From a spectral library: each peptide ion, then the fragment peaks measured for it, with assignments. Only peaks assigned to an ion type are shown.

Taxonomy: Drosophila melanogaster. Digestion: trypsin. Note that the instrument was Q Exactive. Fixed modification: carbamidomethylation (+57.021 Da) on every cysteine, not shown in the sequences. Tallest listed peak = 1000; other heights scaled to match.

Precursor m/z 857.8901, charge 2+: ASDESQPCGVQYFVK
(120.081 70) imm. F
(129.102 157) y1-H2O+
(130.086 51) y1-NH3+
(136.076 67) imm. Y
(147.113 125) y1+
(246.183 59) y2+
(256.094 113) b3-H2O+
(274.103 114) b3+
(332.108 128) internal SDE
(375.151 82) a4+
(403.146 150) b4+
(490.175 74) b5+
(542.241 129) internal PCGVQ
(549.279 77) y9++
(556.312 64) y4+
(600.229 69) b6-H2O+
(684.373 109) y5+
(705.305 80) internal PCGVQY
(840.458 106) y7+
(1000.492 96) y8+
(1097.543 1000) y9+
(1312.638 154) y11+
Confidence: 0.99

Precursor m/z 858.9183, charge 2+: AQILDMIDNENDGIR
(175.119 147) y1+
(183.077 232) b2-NH3+
(200.103 1000) b2+
(313.186 395) b3+
(345.223 366) y3+
(473.244 64) internal ILDM
(574.294 82) y5+
(672.340 92) b6+
(703.332 115) y6+
(817.380 196) y7+
(932.400 422) y8+
(1045.496 389) y9+
(1176.542 345) y10+
(1291.561 506) y11+
(1404.641 324) y12+
(1517.727 191) y13+
Confidence: 0.99

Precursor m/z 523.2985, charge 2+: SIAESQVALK
(84.045 11) imm. E-H2O
(84.081 24) imm. K-NH3
(86.097 269) imm. L/I
(101.071 14) imm. Q
(102.055 18) imm. E
(129.102 47) y1-H2O+
(130.086 20) y1-NH3+
(147.113 57) y1+
(157.133 23) internal IA-CO
(173.129 1000) a2+
(185.128 27) internal IA
(201.087 56) internal AE
(201.123 286) b2+
(216.098 19) internal SQ
(260.197 25) y2+
(272.160 42) b3+
(315.165 18) internal SQV
(331.234 74) y3+
(345.142 13) internal ESQ
(386.204 20) internal SQVA
(416.176 23) internal AESQ
(430.302 38) y4+
(645.393 111) y6+
(756.426 12) y7-H2O+
(774.436 85) y7+
(827.463 14) y8-H2O+
(845.472 423) y8+
Confidence: 0.99

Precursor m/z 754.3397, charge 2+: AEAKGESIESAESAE
(131.081 287) internal SA-CO
(148.060 1000) y1+
(159.076 791) internal SA
(173.092 211) a2+
(200.138 156) internal AK
(201.086 658) b2+
(219.098 792) y2+
(272.122 130) b3+
(288.119 562) y3-H2O+
(306.129 282) y3+
(458.223 235) b9++
(492.738 748) b10-H2O++
(501.739 332) b10++
(528.254 268) b11-H2O++
(586.284 334) b6+
(673.313 216) b7+
(786.394 365) b8+
(915.440 487) b9+
(984.451 192) b10-H2O+
(1002.461 395) b10+
(1073.505 376) b11+
Confidence: 0.99